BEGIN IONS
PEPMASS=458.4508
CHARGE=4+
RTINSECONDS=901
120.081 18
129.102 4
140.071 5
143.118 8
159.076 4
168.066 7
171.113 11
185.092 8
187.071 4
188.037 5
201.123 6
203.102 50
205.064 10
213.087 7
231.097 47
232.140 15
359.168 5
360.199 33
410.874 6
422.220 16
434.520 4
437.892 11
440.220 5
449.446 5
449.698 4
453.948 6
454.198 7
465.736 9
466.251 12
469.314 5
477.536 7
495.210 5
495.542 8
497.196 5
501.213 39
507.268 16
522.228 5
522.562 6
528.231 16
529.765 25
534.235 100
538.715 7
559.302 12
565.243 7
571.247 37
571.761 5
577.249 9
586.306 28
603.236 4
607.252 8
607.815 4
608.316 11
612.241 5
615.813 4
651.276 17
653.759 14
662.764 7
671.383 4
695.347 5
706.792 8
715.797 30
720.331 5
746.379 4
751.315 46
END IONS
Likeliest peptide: TEVAEC(+57.02)HDHGSTFQGR (99%)
Molecular formula: C74H111N25O28S; Calculated monoisotopic mass: 1829.7751 Da; Explained intensity: 61%; Precursor neutral mass: 1829.774 Da; Order not fixed by the main ion series: C6-G10, G15-R16
Annotated peaks: 120.081 (imm. F); 143.118 (int VA-CO); 171.113 (int VA); 203.102 (a2); 213.087 (b2-H2O); 231.097 (b2); 232.140 (y2); 360.199 (y3); 434.520 (y11+++); 453.948 (precursor-H2O++++); 454.198 (precursor-NH3++++); 477.536 (y12+++); 501.213 (y13+++); 507.268 (y4); 534.235 (y14+++); 577.249 (y15+++); 603.236 (b11-H2O++); 608.316 (y5); 612.241 (b11++); 651.276 (y11++); 653.759 (b12-H2O++); 662.764 (b12++); 695.347 (y6); 706.792 (y12-H2O++); 715.797 (y12++); 751.315 (y13++)

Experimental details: Sample details: run type: standard. Ion dissociation was performed by HCD. Source: synthetic peptides.